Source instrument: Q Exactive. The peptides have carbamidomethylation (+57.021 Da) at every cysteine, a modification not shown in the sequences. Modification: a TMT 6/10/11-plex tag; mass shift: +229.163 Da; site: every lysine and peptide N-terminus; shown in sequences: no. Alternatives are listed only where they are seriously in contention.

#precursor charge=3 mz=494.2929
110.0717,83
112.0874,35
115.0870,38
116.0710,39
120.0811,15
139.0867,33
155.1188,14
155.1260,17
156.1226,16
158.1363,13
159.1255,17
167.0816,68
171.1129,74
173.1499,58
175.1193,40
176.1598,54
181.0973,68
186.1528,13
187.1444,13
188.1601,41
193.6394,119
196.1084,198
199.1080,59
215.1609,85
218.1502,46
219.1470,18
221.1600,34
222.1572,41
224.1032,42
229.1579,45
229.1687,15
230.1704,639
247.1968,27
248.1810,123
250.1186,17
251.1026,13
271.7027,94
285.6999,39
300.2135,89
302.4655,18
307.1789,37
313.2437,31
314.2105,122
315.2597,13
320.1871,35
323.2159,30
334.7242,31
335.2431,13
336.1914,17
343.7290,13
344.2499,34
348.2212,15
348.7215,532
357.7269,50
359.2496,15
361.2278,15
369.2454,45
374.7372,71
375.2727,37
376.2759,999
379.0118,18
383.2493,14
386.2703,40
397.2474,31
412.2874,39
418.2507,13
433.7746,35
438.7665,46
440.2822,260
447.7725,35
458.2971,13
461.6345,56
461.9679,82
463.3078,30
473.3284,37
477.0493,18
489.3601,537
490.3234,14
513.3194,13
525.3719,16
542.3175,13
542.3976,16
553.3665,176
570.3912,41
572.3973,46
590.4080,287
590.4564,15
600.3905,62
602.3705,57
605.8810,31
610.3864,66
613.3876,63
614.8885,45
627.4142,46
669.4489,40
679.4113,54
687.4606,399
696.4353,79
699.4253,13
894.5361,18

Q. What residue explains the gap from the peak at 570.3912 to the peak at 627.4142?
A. gap=57.0230; residue=glycine (G); residue mass=57.0215

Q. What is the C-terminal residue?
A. K, lysine.

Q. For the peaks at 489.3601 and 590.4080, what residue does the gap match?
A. Subtraction gives 101.0479, which matches the residue mass of threonine (T) (101.0477).

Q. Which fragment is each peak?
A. 112.0874 -> imm R-NH3; 171.1129 -> int. LG; 181.0973 -> int. PT-H2O; 193.6394 -> b1^2+; 199.1080 -> int. PT; 229.1579 -> b2^2+; 230.1704 -> whole tag; 285.6999 -> b3^2+; 314.2105 -> b4^2+; 348.7215 -> b5-H3PO4^2+; 359.2496 -> y1-NH3; 376.2759 -> y1; 386.2703 -> b1; 397.2474 -> b6-H3PO4^2+; 440.2822 -> b2-NH3; 447.7725 -> b7-H3PO4^2+; 461.6345 -> precursor-H3PO4^3+; 461.9679 -> precursor-H3PO4^3+ isotope; 489.3601 -> y2; 542.3976 -> a3; 553.3665 -> b3-NH3; 570.3912 -> b3; 572.3973 -> y3-H2O; 590.4080 -> y3; 610.3864 -> b4-NH3; 627.4142 -> b4; 669.4489 -> y4-H2O; 687.4606 -> y4; 696.4353 -> b5-H3PO4; 894.5361 -> b7-H3PO4

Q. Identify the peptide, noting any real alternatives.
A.
1) RALGS(ph)PTLK (secure)

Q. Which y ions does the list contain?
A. y1, y2, y3 and y4.

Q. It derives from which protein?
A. Protein FAM110B (FAM110B, Q8TC76), residues 91 to 99.